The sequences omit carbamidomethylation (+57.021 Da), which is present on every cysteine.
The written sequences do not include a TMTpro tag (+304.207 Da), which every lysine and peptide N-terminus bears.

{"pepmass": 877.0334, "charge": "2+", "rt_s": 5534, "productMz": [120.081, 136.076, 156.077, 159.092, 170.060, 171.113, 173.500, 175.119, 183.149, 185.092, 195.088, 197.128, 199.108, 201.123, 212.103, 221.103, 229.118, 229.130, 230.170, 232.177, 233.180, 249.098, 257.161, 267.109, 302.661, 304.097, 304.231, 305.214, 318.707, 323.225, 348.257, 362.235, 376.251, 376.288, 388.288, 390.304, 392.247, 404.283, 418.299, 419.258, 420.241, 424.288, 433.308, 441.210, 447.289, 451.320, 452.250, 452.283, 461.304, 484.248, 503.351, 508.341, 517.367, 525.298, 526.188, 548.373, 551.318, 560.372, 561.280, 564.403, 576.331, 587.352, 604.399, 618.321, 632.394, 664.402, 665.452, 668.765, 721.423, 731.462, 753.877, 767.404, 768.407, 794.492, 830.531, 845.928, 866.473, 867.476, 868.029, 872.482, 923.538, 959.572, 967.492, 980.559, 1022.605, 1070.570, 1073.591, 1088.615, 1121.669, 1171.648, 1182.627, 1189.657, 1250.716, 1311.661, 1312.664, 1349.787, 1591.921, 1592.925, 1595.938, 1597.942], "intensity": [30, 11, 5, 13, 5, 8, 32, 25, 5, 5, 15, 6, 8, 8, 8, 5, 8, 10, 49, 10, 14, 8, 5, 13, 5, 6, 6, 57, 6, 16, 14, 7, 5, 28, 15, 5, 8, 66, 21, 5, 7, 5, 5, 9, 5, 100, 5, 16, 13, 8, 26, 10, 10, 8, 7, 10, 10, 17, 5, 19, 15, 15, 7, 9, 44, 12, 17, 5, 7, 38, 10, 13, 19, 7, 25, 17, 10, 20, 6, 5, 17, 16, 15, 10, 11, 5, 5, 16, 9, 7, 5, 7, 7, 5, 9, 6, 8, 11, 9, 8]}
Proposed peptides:
1. VVEVVEETIK, probability 99%
Modified residues: only the fixed ones
Formula: C67[13C]14H139N13[15N]4O24
Monoisotopic mass: 1752.0530 Da
Stretches of unproven order: none
Matched peaks: y(1) = 451.320 | y(2) = 564.403 | y(3) = 665.452 | y(4) = 794.492 | y(5) = 923.538 | y(6) = 1022.605 | y(7) = 1121.669 | y(8) = 1250.716 | y(9) = 1349.787 | b(1) = 404.283 | b(2) = 503.351 | b(3) = 632.394 | b(4) = 731.462 | b(5) = 830.531 | b(6) = 959.572 | b(7) = 1088.615 | b(8) = 1189.657 | y(1)-H2O = 433.308 | b(8)-H2O = 1171.648 | a(1) = 376.288 | a(3) = 604.399 | precursor-H2O^2+ = 868.029 | whole tag = 305.214

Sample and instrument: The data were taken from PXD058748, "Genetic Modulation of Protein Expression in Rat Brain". The origin of the sample is Rattus norvegicus. Experimental condition: material: whole brain. Peptides were generated by digestion with trypsin. Peptides were fragmented with HCD and the spectra were recorded on Orbitrap Fusion.